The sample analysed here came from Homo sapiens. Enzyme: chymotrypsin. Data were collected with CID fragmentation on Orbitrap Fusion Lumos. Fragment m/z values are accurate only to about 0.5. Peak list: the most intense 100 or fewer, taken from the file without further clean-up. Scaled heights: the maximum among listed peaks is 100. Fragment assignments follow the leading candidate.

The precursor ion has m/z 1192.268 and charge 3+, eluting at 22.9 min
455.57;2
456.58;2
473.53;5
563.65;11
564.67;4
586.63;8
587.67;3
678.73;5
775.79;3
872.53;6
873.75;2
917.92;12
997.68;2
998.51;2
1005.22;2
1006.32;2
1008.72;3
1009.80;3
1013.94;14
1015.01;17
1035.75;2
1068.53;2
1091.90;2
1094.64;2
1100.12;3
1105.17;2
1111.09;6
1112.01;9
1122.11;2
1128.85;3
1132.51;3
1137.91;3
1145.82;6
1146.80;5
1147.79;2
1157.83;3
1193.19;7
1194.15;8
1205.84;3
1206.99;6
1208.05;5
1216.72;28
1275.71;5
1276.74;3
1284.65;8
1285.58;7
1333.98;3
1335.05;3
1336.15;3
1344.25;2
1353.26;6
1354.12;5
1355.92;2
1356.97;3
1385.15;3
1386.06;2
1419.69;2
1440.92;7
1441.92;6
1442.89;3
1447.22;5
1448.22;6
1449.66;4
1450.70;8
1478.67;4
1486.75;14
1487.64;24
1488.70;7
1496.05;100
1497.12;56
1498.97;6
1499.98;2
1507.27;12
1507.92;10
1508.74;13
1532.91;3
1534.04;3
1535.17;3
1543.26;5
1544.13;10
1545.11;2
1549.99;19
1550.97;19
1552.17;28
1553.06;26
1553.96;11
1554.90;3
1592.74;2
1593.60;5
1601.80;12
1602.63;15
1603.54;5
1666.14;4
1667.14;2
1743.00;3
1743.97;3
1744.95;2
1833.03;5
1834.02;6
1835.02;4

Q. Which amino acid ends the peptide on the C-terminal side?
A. Phenylalanine (F).

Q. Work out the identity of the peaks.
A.
563.65  y4
1091.90  y9
1205.84  y10
1333.98  y11
1549.99  y13
1833.03  y16
1552.17  y27++
1601.80  y28++
473.53  b4
586.63  b5
1008.72  b9
1145.82  b10
1355.92  b12
1743.00  b15
1013.94  b18++
1385.15  b25++
1449.66  b26++
564.67  y4 13C
587.67  b5 13C
1009.80  b9 13C
1146.80  b10 13C
1335.05  y11 13C
1550.97  y13 13C
1743.97  b15 13C
1834.02  y16 13C

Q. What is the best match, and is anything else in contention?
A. NMKVLPGMHHPIQMKPADSEKNNAVEDRKLF (confidence 0.99)

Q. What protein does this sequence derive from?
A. CUGBP Elav-like family member 1 (CELF1, Q92879), residues 81 to 111.

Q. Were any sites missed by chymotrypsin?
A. 1, C-terminal to L30.

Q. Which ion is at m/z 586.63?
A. The identity of the m/z 586.63 peak is b5: the first 5 residues (NMKVL), charge 1+.